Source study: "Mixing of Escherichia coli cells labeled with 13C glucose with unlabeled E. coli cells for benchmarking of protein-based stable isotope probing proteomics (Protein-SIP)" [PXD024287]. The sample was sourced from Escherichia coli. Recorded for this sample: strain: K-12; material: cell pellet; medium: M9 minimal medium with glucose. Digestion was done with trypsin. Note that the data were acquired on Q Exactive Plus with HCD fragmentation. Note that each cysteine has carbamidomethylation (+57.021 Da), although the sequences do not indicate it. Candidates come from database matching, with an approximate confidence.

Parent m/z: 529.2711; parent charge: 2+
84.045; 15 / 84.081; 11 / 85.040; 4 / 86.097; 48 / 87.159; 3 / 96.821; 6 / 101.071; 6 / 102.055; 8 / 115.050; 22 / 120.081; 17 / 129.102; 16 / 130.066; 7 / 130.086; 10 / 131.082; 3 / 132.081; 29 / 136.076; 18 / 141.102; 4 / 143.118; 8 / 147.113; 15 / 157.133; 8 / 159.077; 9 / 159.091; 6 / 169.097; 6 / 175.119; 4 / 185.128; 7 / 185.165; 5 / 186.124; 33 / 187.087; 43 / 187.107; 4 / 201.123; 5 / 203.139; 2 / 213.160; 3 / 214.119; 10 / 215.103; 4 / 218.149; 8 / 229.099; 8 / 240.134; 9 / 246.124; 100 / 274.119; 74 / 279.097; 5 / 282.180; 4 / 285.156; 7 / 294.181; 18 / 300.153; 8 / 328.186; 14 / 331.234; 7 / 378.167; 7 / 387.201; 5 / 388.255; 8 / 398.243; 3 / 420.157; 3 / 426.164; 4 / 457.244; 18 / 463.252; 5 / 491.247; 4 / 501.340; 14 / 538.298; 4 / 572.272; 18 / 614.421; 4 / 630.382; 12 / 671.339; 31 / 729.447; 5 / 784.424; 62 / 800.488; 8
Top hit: SWLVDYFK 0.99
PTMs: none
Calculated mass: 1056.5280 Da
Backbone bonds with an ion: 6 of 7
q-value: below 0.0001
Species: Escherichia coli
Neutral mass: 1056.528 Da
Stretches of unproven order: S1-W2
Peaks accounted for:
84.045; 15 <unknown> / 84.081; 11 <Imm-K-NH3> / 85.040; 4 <unknown> / 86.097; 48 <Imm-L/I> / 87.159; 3 <unknown> / 96.821; 6 <unknown> / 101.071; 6 <unknown> / 102.055; 8 <unknown> / 115.050; 22 <unknown> / 120.081; 17 <Imm-F> / 129.102; 16 <y1-H2O> / 130.066; 7 <unknown> / 130.086; 10 <y1-NH3> / 131.082; 3 <unknown> / 132.081; 29 <unknown> / 136.076; 18 <Imm-Y> / 141.102; 4 <unknown> / 143.118; 8 <unknown> / 147.113; 15 <y1> / 157.133; 8 <unknown> / 159.077; 9 <unknown> / 159.091; 6 <Imm-W> / 169.097; 6 <unknown> / 175.119; 4 <unknown> / 185.128; 7 <unknown> / 185.165; 5 <int LV-CO> / 186.124; 33 <unknown> / 187.087; 43 <unknown> / 187.107; 4 <int VD-CO> / 201.123; 5 <unknown> / 203.139; 2 <unknown> / 213.160; 3 <int LV> / 214.119; 10 <unknown> / 215.103; 4 <int VD> / 218.149; 8 <unknown> / 229.099; 8 <unknown> / 240.134; 9 <unknown> / 246.124; 100 <a2> / 274.119; 74 <b2> / 279.097; 5 <int DY> / 282.180; 4 <unknown> / 285.156; 7 <unknown> / 294.181; 18 <y2> / 300.153; 8 <unknown> / 328.186; 14 <int LVD> / 331.234; 7 <unknown> / 378.167; 7 <int VDY> / 387.201; 5 <b3> / 388.255; 8 <unknown> / 398.243; 3 <unknown> / 420.157; 3 <unknown> / 426.164; 4 <int DYF> / 457.244; 18 <y3> / 463.252; 5 <unknown> / 491.247; 4 <int LVDY> / 501.340; 14 <unknown> / 538.298; 4 <unknown> / 572.272; 18 <y4> / 614.421; 4 <unknown> / 630.382; 12 <unknown> / 671.339; 31 <y5> / 729.447; 5 <unknown> / 784.424; 62 <y6> / 800.488; 8 <unknown>
Likely also present: NVALEEQAVEAVLAK, charge 3, m/z 528.63; its peaks: b2 214.119, y2 218.149, b3 285.156, y3 331.234, b4 398.243, y5 501.340, y6 630.382, y7 729.447, y8 800.488